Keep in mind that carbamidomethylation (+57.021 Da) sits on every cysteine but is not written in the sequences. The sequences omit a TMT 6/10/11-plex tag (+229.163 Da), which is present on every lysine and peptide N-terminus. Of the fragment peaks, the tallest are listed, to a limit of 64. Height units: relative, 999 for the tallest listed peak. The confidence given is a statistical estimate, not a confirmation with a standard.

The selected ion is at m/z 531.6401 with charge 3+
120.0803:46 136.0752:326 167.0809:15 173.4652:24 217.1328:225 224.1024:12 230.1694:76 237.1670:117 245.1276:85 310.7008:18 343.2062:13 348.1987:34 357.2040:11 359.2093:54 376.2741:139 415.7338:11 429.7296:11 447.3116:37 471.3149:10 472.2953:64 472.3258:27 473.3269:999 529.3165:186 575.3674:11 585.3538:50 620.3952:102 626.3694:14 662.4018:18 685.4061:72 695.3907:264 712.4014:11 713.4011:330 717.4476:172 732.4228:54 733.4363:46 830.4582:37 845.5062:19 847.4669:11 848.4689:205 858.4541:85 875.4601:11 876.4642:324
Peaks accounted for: 376.2741 [y1 +K]; 473.3269 [y2 +P]; 237.1670 [y2^2+]; 620.3952 [y3 +F]; 310.7008 [y3^2+]; 717.4476 [y4 +P]; 359.2093 [b1 +E]; 472.2953 [b2 +L]; 529.3165 [b3 +G]; 626.3694 [b4 +P]; 713.4011 [b5 +S]; 876.4642 [b6 +Y]; 695.3907 [b5-H2O]; 858.4541 [b6-H2O]; 685.4061 [a5]; 848.4689 [a6]; 217.1328 [int. PF-CO]; 245.1276 [int. PF]; 120.0803 [imm. F]; 136.0752 [imm. Y]; 230.1694 [whole tag]
Putative IDs: {"ELGPSYPFPK": "99%"}
Modifications: only the fixed ones
Theoretical neutral mass: 1591.9016 Da
Precursor mass error: -1.9 ppm
Backbone bonds with an ion: 9 of 9
Observed mass: 1591.898 Da

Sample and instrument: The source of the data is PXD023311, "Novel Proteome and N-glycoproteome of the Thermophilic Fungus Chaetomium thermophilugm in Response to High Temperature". Taxon: Thermochaetoides thermophila. Sample conditions: strain: CGMCC 3.17990; material: mycelium; medium: CCM medium; time: 3 days growth; temperature: 30, 50 and 55 °C mixed in one TMT set; fraction: 11. enzyme=trypsin. Precursors were fragmented using HCD; instrument: Q Exactive Plus.